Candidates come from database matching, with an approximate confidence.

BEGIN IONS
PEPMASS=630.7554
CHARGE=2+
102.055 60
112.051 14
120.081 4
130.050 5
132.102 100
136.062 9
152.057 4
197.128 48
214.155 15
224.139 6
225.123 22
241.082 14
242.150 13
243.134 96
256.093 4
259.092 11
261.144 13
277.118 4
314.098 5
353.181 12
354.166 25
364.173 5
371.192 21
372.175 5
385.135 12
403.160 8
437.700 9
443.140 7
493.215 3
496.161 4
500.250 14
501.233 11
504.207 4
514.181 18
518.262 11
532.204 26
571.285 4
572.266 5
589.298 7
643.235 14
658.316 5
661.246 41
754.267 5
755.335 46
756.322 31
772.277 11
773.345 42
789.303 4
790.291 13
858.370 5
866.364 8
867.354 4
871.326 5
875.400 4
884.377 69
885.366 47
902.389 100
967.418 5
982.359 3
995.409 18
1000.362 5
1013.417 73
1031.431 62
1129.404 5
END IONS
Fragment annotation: 132.102 (y1), 261.144 (y2), 242.150 (b2), 371.192 (b3), 518.262 (b4), 589.298 (b5), 871.326 (b7), 1000.362 (b8), 1129.404 (b9), 243.134 (y2-H2O), 372.175 (y3-H2O), 224.139 (b2-H2O), 225.123 (b2-NH3), 353.181 (b3-H2O), 354.166 (b3-NH3), 500.250 (b4-H2O), 501.233 (b4-NH3), 571.285 (b5-H2O), 572.266 (b5-NH3), 658.316 (b6-H3PO4), 773.345 (b7-H3PO4), 902.389 (b8-H3PO4), 982.359 (b8-H2O), 1031.431 (b9-H3PO4), 214.155 (a2), 241.082 (EE-H2O internal), 259.092 (EE internal), 277.118 (EF internal), 102.055 (E immonium), 120.081 (F immonium)
Best candidate: QIEFAS(+79.97)DEEL (confidence 99%)
PTMs: phosphorylation on S6
Monoisotopic mass: 1259.4959 Da
Mass error: +0.3 ppm
Intensity explained: 55%
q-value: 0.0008
Source protein: EGF-like domain-containing protein (A0A913Y6J3)

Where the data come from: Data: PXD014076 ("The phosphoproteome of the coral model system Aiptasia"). Source organism: Exaiptasia diaphana. Recorded for this sample: material: whole anemones; extract: TiO2 phosphopeptide enrichment after high pH fractionation. Enzyme: trypsin. Fragment m/z values are singly charged equivalents where a charge could be assigned, and as recorded otherwise.